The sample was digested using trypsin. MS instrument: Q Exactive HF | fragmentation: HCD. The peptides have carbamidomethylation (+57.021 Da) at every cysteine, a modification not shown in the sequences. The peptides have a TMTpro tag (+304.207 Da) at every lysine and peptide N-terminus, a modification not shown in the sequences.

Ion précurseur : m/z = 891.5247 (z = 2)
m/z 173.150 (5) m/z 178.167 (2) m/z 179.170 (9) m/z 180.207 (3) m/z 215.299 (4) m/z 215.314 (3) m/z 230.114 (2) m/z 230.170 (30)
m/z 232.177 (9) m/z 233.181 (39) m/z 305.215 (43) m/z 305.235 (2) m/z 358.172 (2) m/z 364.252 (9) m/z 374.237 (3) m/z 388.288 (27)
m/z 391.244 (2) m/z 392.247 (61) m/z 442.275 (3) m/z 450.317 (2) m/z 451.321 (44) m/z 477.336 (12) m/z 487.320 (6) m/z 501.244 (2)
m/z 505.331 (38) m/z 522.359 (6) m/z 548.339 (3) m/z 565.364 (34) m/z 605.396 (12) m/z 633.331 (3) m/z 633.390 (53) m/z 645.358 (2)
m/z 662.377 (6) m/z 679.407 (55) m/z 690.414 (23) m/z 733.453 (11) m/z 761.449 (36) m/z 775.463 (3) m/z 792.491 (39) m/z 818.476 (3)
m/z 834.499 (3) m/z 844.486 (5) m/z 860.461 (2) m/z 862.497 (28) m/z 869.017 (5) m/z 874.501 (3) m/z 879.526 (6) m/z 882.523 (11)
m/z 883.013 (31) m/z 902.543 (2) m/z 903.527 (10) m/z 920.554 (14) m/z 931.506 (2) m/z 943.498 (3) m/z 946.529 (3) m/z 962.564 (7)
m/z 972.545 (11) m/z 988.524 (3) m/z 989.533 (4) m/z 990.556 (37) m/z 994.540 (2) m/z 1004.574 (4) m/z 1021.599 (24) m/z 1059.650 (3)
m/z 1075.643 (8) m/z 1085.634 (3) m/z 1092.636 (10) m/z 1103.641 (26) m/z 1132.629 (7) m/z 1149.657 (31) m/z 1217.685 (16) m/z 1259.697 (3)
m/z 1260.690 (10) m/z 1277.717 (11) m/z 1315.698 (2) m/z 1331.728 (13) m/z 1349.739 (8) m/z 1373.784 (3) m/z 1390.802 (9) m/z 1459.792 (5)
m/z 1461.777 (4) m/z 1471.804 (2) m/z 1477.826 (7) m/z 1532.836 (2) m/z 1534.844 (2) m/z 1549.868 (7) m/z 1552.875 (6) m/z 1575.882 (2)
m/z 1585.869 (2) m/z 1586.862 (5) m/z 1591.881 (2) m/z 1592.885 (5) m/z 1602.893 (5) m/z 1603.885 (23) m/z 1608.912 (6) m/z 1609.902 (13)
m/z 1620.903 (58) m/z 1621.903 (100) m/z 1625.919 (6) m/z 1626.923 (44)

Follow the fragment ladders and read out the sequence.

From precursor m/z 891.5247 and charge 2+, the neutral mass comes to 1781.035 Da.

y series, C-terminal end first, starting from the mass of water plus a proton (19.018):
y1 451.321: +432.303 = K(+304.21)
y2 565.364: +114.043 = N
y3 679.407: +114.043 = N
y4 792.491: +113.084 = L/I
y5 920.554: +128.063 = Q
y6 1021.599: +101.045 = T
y7 1092.636: +71.037 = A
y8 1149.657: +57.021 = G
y9 1277.717: +128.060 = Q
y10 1390.802: +113.085 = L/I
Whole peptide (MH+) minus the last y ion: 391.24 = S with the terminal +304.21

The b series goes from the N-terminus, and its starting value is a proton (1.007):
b1 392.247: +391.240 = S with the terminal +304.21
b2 505.331: +113.084 = L/I
b3 633.390: +128.059 = Q
b4 690.414: +57.024 = G
b5 761.449: +71.035 = A
b6 862.497: +101.048 = T
b7 990.556: +128.059 = Q
b8 1103.641: +113.085 = L/I
b9 1217.685: +114.044 = N
b10 1331.728: +114.043 = N
MH+ - H2O - last b ion: 432.30 = K(+304.21)

The assignment is SLQGATQLNNK, and calculation gives its mass as 1781.029 Da. Note that the steps do not separate L from I.

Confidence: high
Fragment ions: int TQ 230.11; whole tag 305.22; int QGAT 358.17; a1 364.25; b1 392.25; y1 451.32; a2 477.34; b2-H2O 487.32; b2 505.33; y2-NH3 548.34; y2 565.36; a3 605.40; b3 633.39; y3-NH3 662.38; y3 679.41; b4 690.41; a5 733.45; b5 761.45; y4-NH3 775.46; y4 792.49; a6 834.50; b6-H2O 844.49; b6 862.50; prec-H2O 2+ 882.52; prec-NH3 2+ 883.01; y5-NH3 903.53; y5 920.55; a7 962.56; b7-H2O 972.55; b7 990.56; y6-NH3 1004.57; y6 1021.60; a8 1075.64; b8-H2O 1085.63; y7 1092.64; b8 1103.64; y8-NH3 1132.63; y8 1149.66; b9 1217.69; y9-H2O 1259.70; y9-NH3 1260.69; y9 1277.72; b10 1331.73; y10-NH3 1373.78; y10 1390.80